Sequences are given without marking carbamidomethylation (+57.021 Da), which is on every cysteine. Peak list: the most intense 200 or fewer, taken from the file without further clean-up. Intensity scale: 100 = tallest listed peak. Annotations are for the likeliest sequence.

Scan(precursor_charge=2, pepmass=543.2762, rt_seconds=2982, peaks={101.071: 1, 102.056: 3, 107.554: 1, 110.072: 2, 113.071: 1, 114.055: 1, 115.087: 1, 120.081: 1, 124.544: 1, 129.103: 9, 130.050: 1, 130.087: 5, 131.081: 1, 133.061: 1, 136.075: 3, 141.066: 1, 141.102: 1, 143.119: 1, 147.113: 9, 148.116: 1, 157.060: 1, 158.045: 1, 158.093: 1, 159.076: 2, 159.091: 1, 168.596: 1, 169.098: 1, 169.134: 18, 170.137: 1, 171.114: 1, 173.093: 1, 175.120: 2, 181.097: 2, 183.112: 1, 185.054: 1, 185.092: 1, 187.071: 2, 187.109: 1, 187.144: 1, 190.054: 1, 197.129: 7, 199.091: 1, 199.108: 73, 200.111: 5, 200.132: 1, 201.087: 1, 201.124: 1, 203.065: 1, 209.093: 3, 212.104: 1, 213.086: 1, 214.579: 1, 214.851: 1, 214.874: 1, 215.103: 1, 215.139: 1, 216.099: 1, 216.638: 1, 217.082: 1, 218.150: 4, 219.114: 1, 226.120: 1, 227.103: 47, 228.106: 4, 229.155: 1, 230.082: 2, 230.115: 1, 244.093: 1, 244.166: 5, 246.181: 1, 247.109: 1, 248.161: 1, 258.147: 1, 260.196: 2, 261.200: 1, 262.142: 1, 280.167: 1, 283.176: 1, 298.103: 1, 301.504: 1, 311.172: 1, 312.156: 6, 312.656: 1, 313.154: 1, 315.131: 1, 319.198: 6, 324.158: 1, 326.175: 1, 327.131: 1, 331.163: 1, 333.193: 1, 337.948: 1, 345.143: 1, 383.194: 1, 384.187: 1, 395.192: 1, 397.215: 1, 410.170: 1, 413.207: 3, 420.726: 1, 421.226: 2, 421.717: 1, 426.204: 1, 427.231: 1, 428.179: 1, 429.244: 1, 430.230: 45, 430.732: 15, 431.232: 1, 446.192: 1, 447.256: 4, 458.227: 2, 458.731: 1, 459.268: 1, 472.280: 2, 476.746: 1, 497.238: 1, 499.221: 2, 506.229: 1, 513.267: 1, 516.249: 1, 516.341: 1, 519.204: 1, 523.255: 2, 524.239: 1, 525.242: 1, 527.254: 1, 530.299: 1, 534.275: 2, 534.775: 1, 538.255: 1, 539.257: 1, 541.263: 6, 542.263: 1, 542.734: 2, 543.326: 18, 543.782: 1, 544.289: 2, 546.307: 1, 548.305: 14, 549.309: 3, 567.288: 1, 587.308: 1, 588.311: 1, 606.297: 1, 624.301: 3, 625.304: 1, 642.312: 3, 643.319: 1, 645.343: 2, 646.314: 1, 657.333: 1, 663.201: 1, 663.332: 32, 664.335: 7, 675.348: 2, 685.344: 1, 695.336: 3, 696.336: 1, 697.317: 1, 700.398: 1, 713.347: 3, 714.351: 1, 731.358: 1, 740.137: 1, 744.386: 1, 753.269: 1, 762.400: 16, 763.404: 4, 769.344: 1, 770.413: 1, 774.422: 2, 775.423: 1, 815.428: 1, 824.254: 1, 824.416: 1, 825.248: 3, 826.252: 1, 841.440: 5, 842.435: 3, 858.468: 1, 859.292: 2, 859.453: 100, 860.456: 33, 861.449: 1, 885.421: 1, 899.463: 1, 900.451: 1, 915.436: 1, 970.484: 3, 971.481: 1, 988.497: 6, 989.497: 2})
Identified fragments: [(147.113, "y1 +K"), (218.150, "y2 +A"), (319.198, "y3 +T"), (447.256, "y4 +Q"), (548.305, "y5 +T"), (663.332, "y6 +D"), (762.400, "y7 +V"), (859.453, "y8 +P"), (430.230, "y8++"), (988.497, "y9 +E"), (227.103, "b2 +PE"), (324.158, "b3 +P"), (538.255, "b5 +VD"), (129.103, "y1-H2O"), (130.087, "y1-NH3"), (201.124, "y2-NH3"), (429.244, "y4-H2O"), (530.299, "y5-H2O"), (744.386, "y7-H2O"), (841.440, "y8-H2O"), (421.226, "y8-H2O++"), (421.717, "y8-NH3++"), (970.484, "y9-H2O"), (209.093, "b2-H2O"), (199.108, "a2"), (534.275, "prec-H2O++"), (169.134, "int PV-CO"), (173.093, "int TA"), (187.109, "int VD-CO"), (197.129, "int PV"), (212.104, "int TQ-H2O"), (215.103, "int VD"), (217.082, "int DT"), (230.115, "int TQ"), (312.156, "int PVD"), (327.131, "int DTQ-H2O"), (331.163, "int TQT"), (345.143, "int DTQ"), (413.207, "int PVDT"), (446.192, "int DTQT"), (541.263, "int PVDTQ"), (642.312, "int PVDTQT"), (101.071, "Imm-Q"), (102.056, "Imm-E"), (148.116, "y1 13C"), (170.137, "int PV-CO 13C"), (200.111, "a2 13C"), (228.106, "b2 13C"), (430.732, "y8++ 13C"), (431.232, "y8++ 13C2"), (534.775, "prec-H2O++ 13C"), (539.257, "b5 13C"), (542.263, "int PVDTQ 13C"), (549.309, "y5 13C"), (643.319, "int PVDTQT 13C"), (664.335, "y6 13C"), (763.404, "y7 13C"), (860.456, "y8 13C"), (971.481, "y9-H2O 13C"), (989.497, "y9 13C")]
Shortlist:
1. PEPVDTQTAK - 99%
PTMs: none
Calculated mass: 1084.5401 Da
Intensity explained: 79%
Bonds covered: 9 of 9
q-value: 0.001
Precursor neutral mass: 1084.538 Da

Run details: The enzyme used for digestion was trypsin. Fragmentation by HCD; spectra measured on Q Exactive.